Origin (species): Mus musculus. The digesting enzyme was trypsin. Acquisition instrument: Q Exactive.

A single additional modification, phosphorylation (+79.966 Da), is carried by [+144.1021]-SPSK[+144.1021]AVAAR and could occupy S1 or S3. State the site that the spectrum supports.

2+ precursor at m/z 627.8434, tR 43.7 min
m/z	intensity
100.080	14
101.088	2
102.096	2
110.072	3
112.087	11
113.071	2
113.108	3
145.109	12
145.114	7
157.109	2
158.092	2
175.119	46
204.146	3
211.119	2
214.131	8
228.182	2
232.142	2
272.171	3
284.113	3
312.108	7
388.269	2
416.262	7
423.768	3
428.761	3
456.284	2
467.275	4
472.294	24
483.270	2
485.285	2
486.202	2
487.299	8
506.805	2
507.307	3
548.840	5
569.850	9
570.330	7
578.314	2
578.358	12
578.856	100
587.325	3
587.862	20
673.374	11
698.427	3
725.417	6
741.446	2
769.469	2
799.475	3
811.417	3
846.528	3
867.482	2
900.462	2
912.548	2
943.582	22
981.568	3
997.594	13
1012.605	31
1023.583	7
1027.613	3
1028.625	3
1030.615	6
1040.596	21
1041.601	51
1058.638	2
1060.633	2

A fit to b1 at 312.108, y8++ at 472.294 and y8 at 943.582 is obtained with S1 and not with S3. The modified site is S1, giving [+144.1021]-S[+79.9663]PSK[+144.1021]AVAAR.

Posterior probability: 99%
Annotated peaks: immonium R-NH3 (112.087), tag ion (145.109), y1-H2O (157.109), y1-NH3 (158.092), y1 (175.119), a1 (284.113), b1 (312.108), y4 (416.262), y7++ (423.768), b7-H3PO4++ (456.284), y8++ (472.294), y5 (487.299), p-H3PO4++ (578.856), PSK[+144.1021]AVA internal (698.427), b5-H3PO4 (741.446), y7 (846.528), y8 (943.582)